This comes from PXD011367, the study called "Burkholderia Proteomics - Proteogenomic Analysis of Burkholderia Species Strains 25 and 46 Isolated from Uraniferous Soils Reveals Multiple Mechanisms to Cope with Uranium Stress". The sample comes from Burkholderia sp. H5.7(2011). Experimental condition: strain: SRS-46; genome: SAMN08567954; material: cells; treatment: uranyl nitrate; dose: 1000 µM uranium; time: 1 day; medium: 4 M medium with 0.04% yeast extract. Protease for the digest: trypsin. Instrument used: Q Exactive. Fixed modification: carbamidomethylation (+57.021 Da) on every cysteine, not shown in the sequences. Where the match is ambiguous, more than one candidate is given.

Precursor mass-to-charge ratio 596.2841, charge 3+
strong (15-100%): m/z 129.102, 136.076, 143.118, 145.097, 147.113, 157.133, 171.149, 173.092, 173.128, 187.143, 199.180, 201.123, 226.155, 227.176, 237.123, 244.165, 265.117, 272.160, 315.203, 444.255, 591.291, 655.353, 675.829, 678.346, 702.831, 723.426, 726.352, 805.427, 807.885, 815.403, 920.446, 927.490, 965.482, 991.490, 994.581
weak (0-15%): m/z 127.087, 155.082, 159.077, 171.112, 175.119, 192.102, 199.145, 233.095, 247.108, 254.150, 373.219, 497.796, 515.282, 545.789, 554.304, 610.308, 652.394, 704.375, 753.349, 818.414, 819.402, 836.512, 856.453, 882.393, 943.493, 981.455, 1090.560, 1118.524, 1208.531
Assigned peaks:
- 147.11: y1
- 244.17: y2
- 315.20: y3
- 515.28: y5
- 678.35: y6
- 815.40: y7
- 943.49: y8
- 1090.56: y9
- 545.79: y9 2+
- 610.31: y10 2+
- 675.83: y11 2+
- 726.35: y12 2+
- 807.89: y13 2+
- 173.09: b2
- 129.10: y1-H2O
- 226.16: y2-H2O
- 155.08: b2-H2O
- 145.10: a2
- 136.08: immonium Y
Best hit: ATYTMEFKHYAEAPK (prob. 90%)
Precursor error: -5.1 ppm
Explained intensity: 37%
Bonds covered: 12 of 14
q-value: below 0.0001
Order not shown by the fragments: A1-T2, A11-E12
Likely interfering peptide: SLADTLM[Oxidation]APTR, 2+, precursor 596.31. Ions: y1 175.12, b2 201.12, b3 272.16, y3 373.22, y4 444.26, y5 591.29, y6 704.38, y7 805.43, y8 920.45, y9 991.49